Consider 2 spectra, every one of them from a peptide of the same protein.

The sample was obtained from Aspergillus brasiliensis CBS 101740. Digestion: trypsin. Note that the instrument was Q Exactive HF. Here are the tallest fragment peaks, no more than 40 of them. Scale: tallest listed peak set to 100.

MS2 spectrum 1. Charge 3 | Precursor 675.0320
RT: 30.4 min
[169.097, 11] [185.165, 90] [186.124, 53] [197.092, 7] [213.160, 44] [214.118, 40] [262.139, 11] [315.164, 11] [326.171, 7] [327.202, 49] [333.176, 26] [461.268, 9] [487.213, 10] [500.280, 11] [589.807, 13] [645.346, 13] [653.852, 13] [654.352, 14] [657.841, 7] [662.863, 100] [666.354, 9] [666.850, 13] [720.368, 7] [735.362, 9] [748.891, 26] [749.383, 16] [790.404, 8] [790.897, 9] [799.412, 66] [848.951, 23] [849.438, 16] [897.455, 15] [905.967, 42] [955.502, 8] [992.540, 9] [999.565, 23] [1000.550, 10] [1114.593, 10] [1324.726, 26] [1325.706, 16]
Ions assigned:
- a2, 185.165
- internal VN-28, 186.124
- b2, 213.160
- internal VN, 214.118
- y2, 262.139
- y3-18, 315.164
- internal DPI, 326.171
- b3, 327.202
- y3, 333.176
- y4, 461.268
- y9^2, 500.280
- y12-18^2, 653.852
- y12-17^2, 654.352
- y12^2, 662.863
- y13^2, 720.368
- y14^2, 748.891
- y15-18^2, 790.404
- y15-17^2, 790.897
- y15^2, 799.412
- y16^2, 848.951
- y17-17^2, 897.455
- y17^2, 905.967
- y18^2, 955.502
- y9, 999.565
- y10, 1114.593
- y12, 1324.726
Peptide call: IVNVTGDPIDERGPVKADK
Posterior probability: 0.99

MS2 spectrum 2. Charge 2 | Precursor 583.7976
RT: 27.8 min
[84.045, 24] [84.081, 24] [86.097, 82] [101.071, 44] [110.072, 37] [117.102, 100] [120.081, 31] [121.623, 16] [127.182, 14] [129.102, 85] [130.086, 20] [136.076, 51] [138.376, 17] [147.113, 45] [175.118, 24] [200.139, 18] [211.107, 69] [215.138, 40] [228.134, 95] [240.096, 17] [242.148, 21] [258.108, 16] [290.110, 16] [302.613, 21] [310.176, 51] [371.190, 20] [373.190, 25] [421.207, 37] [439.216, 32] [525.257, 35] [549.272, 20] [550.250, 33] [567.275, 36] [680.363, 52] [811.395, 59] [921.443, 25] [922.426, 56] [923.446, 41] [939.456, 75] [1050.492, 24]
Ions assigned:
- imm(E-18), 84.045
- imm(K-17), 84.081
- imm(L/I), 86.097
- imm(Q), 101.071
- y1-18, 129.102
- y1-17, 130.086
- imm(Y), 136.076
- y1, 147.113
- a2, 200.139
- b2-17, 211.107
- b2, 228.134
- internal QE-18, 240.096
- internal LQ, 242.148
- internal QE, 258.108
- y2, 310.176
- internal LQE, 371.190
- internal QML, 373.190
- y3-18, 421.207
- y3, 439.216
- y8-18^2, 525.257
- y4-18, 549.272
- y4-17, 550.250
- y4, 567.275
- y5, 680.363
- y6, 811.395
- y7-18, 921.443
- y7-17, 922.426
- y7, 939.456
- y8-17, 1050.492
Peptide call: VQQMLQEYK
Posterior probability: 0.99

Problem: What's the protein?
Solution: ATP synthase subunit beta (ASPBRDRAFT_228390, A0A1L9UZR1).

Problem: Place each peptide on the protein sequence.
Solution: IVNVTGDPIDERGPVKADK (132-150), VQQMLQEYK (411-419).

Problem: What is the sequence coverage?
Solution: 5% of the protein: 28 of 518 residues.